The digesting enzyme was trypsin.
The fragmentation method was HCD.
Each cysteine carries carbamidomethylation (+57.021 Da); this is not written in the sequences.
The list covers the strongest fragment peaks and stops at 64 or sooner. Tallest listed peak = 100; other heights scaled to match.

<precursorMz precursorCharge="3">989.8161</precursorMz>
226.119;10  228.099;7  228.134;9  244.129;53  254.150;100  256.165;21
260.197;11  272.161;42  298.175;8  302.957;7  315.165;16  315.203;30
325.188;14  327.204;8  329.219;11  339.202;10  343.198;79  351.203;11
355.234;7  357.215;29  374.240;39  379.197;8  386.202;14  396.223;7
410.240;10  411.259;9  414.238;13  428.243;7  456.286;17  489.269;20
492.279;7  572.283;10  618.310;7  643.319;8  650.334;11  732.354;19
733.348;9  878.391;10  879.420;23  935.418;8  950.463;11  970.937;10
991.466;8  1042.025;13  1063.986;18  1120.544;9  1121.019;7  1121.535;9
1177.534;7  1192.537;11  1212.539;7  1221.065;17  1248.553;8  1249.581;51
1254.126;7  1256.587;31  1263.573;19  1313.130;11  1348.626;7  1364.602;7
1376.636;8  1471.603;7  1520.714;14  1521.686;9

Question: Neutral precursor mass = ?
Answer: Subtract 1.00728 from the m/z and multiply the result by 3: 2966.426 Da.

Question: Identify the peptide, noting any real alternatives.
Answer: VTAAIASNIWAAYDRN[+0.9840]GNQAFNEDNLK, probability 0.90; alternatively VTAAIASNIWAAYDRNGN[+0.9840]QAFNEDNLK, probability 0.05
Too few site-determining ions to place the modification firmly.

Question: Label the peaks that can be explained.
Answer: 226.119 TAA-H2O internal | 228.134 NI internal | 244.129 TAA internal | 254.150 b3-H2O | 256.165 AAI internal | 260.197 y2 | 272.161 b3 | 315.165 SNI internal | 315.203 a4 | 325.188 b4-H2O | 327.204 AAIA internal | 343.198 b4 | 357.215 y3-NH3 | 374.240 y3 | 386.202 IASN internal | 456.286 b5 | 489.269 y4 | 618.310 y5 | 732.354 y6 | 879.420 y7 | 935.418 y16++ | 950.463 y8 | 970.937 y17++ | 1063.986 y18++ | 1177.534 y20++ | 1192.537 y10 | 1212.539 y21-NH3++ | 1221.065 y21++ | 1249.581 y11 | 1256.587 y22++ | 1313.130 y23++ | 1348.626 y24++ | 1364.602 y12 | 1520.714 y13

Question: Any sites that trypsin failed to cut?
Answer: Cleavage was missed after R15, for a total of 1.

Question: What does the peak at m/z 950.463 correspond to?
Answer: Ion y8 is the peak at m/z 950.463: the last 8 residues (AFNEDNLK), charge 1+.

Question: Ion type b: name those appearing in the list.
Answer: b3, b4 and b5.

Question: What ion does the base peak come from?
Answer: The ion b3-H2O accounts for m/z 254.150: the first 3 residues (VTA), charge 1+ after loss of water.